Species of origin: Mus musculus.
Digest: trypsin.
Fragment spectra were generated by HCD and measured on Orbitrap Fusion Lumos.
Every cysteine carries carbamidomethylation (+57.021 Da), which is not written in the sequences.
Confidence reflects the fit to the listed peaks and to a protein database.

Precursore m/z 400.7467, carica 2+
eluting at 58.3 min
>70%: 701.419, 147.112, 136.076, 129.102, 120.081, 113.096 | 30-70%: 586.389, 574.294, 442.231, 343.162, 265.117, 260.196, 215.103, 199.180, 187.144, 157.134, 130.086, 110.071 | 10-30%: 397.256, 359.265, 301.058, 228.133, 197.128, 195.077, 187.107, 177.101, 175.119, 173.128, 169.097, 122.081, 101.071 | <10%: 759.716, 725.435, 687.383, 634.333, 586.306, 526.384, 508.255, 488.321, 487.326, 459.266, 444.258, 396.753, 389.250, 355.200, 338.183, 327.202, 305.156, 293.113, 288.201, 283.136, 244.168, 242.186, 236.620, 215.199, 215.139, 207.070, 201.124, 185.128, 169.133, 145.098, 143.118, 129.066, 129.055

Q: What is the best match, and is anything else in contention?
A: VDVQVLK
Assignment confidence: very strong
Close rivals: none in contention

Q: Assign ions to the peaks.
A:
101.071	Imm-Q
129.102	y1-H2O
130.086	y1-NH3
147.112	y1
187.107	a2
215.103	b2
242.186	y2-H2O
244.168	y4^2
260.196	y2
327.202	int VQV
343.162	int DVQ
359.265	y3
442.231	b4
487.326	y4
586.389	y5
701.419	y6

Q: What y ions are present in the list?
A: y1, y2, y3, y4, y5 and y6.